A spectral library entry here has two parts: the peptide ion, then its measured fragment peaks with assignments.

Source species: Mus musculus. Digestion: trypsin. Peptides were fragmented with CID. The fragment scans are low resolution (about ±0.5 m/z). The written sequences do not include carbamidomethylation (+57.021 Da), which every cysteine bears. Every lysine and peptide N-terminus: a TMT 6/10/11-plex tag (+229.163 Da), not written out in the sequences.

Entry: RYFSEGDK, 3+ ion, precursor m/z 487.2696
193.58 3
230.23 21
261.37 3
275.03 3
313.35 4
334.92 5
348.73 5
357.90 4
360.65 3
369.61 7
374.92 5
376.28 57 y1
377.31 6 y1 13C
378.26 8
383.59 4
386.10 4 b1
392.44 10 b4(2+)
401.41 5
418.92 7
433.44 3
439.38 6
442.86 16
447.99 6
456.81 54 b5(2+)
460.77 4
463.05 3
464.38 3
466.20 3
469.50 6
471.20 4
473.19 9 y2-H2O
475.33 4
476.41 3
477.50 14
478.83 3
480.11 4
481.31 48 prec-H2O(3+)
491.19 9 y2
494.31 16
499.03 3
506.90 3
523.49 21
532.27 13 b2-NH3
533.41 5 b2-NH3 13C
542.84 100 b7(2+)
546.98 3
548.18 54 y3
549.19 11
551.81 51
615.83 10
642.93 16
644.00 5
644.71 6
651.57 83
652.51 41
653.29 55
659.14 6
666.58 3
677.25 10 y4
679.20 14 b3-NH3
680.30 4 b3-NH3 13C
748.15 5
764.20 6
766.36 13 b4-NH3
Probability correct: 0.99

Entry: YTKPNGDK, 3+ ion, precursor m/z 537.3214
230.18 11
365.17 2
376.17 24 y1
377.20 3 y1 13C
380.06 2 y5(2+)
393.19 4 b1
404.23 3
412.33 7
426.28 33 b3(2+)
430.26 2
483.13 2
485.19 4
491.26 2 y2
494.13 3 b2
501.78 2
502.86 1
505.26 14
507.00 2
511.01 3
515.60 3
516.42 4
519.15 1
521.20 1
522.51 12
525.29 1
528.59 2
531.51 56 prec-H2O(3+)
548.19 3 y3
558.83 4 y6(2+)
560.29 3 b6(2+)
569.11 3
609.23 17
617.82 47 b7(2+)
626.80 12
645.10 1
681.94 1
690.78 23
696.27 1
705.60 1
717.64 8
718.39 6
719.44 10
726.54 92
727.92 100
741.24 2
742.13 2
759.14 17 y5
760.16 3 y5 13C
851.18 1
1077.14 1
1079.34 1
Probability correct: 0.99

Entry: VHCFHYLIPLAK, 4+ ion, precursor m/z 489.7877
224.29 5 y2(2+)
230.15 1
329.33 50 b1 or y4(2+)
343.17 7
375.14 2
376.18 19 y1
377.14 6 y1 13C
385.82 2
391.13 2
399.22 1
423.23 2
424.48 2
426.09 1
433.99 15 b8(3+) or y6-NH3(2+)
440.58 2
446.08 2
447.18 33 y2
448.28 6
456.92 1
462.19 11
463.57 2
466.38 52 b2 or b9(3+)
467.57 1
472.11 2
473.14 5
480.64 1
494.59 5
504.02 20 b10(3+)
527.74 34 b11(3+)
533.81 1
534.55 1
560.18 3 y3
561.03 1 y3 13C
593.67 3 b7(2+)
594.39 2
643.88 3
650.49 100 b8(2+)
652.69 2
657.21 3
658.11 2
755.43 18 b10(2+)
756.34 5
Probability correct: 0.99

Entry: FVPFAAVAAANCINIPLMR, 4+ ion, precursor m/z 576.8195
258.83 11 y4(2+)
355.01 18
376.20 15
377.22 10
396.11 6
409.21 6
420.66 6
431.92 41 b6(2+)
435.59 6
464.06 10
474.47 6
475.86 7
481.38 100
483.76 12
491.08 13
498.86 24
502.18 6
506.24 8
511.95 16
513.04 17
516.20 76 y4
517.01 90
518.16 12
521.39 27
523.17 8
527.23 6
530.05 7
533.01 14
534.17 6
535.79 9
541.63 25
542.98 6
549.19 19
552.60 76 b9(2+)
555.94 9
559.12 51
560.10 12
562.04 21
563.02 7
565.65 11
566.27 14 y9(2+)
568.04 40
587.65 16
588.44 12
597.12 34
601.17 26 y10(2+)
601.94 17
629.34 14 y5
631.19 6
636.89 51 y11(2+)
637.86 7
672.15 44 y12(2+)
672.92 29
721.60 12
722.45 9
724.63 16
725.44 15
736.31 5
743.28 34 y6
744.36 14 y6 13C
757.21 7
838.47 13 b14(2+) or y7-H2O
862.33 11 b6
895.13 20 b15(2+)
Probability correct: 0.99